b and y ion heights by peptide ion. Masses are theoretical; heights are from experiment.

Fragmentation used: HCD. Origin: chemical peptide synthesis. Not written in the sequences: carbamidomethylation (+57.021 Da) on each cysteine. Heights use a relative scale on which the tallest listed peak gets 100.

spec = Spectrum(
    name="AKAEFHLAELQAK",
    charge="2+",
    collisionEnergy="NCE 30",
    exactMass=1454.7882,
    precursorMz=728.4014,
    msms=[(147.113, 44, "y1+"), (200.139, 54, "b2+"), (218.150, 69, "y2+"), (271.176, 20, "b3+"), (330.190, 4, "y6++"), (346.208, 24, "y3+"), (400.219, 23, "b4+"), (455.261, 19, "y8++"), (459.293, 39, "y4+"), (499.259, 18, "b9++"), (528.795, 12, "y9++"), (547.287, 22, "b5+"), (555.801, 13, "b10++"), (588.335, 30, "y5+"), (593.317, 13, "y10++"), (619.830, 30, "b11++"), (628.835, 100, "y11++"), (655.349, 17, "b12++"), (659.372, 79, "y6+"), (684.346, 50, "b6+"), (692.883, 30, "y12++"), (772.456, 61, "y7+"), (797.430, 45, "b7+"), (868.468, 16, "b8+"), (909.515, 87, "y8+"), (997.510, 30, "b9+"), (1056.584, 56, "y9+"), (1110.594, 41, "b10+"), (1185.626, 35, "y10+"), (1238.653, 37, "b11+"), (1256.663, 53, "y11+"), (1309.690, 12, "b12+")]
)

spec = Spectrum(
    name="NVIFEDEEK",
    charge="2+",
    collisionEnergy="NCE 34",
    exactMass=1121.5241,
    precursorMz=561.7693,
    msms=[(147.113, 17, "y1+"), (214.119, 67, "b2+"), (276.155, 13, "y2+"), (327.203, 11, "b3+"), (405.198, 13, "y3+"), (520.225, 25, "y4+"), (649.268, 29, "y5+"), (796.336, 86, "y6+"), (909.420, 100, "y7+")]
)

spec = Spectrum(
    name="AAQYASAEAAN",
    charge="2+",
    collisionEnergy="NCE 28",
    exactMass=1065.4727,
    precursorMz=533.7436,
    msms=[(133.061, 100, "y1+"), (136.074, 4, "Imm-Y"), (143.081, 7, "b2+"), (204.098, 28, "y2+"), (271.140, 16, "b3+"), (275.135, 9, "y3+"), (404.178, 4, "y4+"), (434.203, 8, "b4+"), (475.215, 6, "y5+"), (505.241, 12, "b5+"), (562.247, 7, "y6+"), (592.273, 7, "b6+"), (633.284, 5, "y7+"), (663.310, 6, "b7+"), (792.352, 21, "b8+"), (796.347, 2, "y8+"), (863.389, 20, "b9+"), (934.427, 7, "b10+")]
)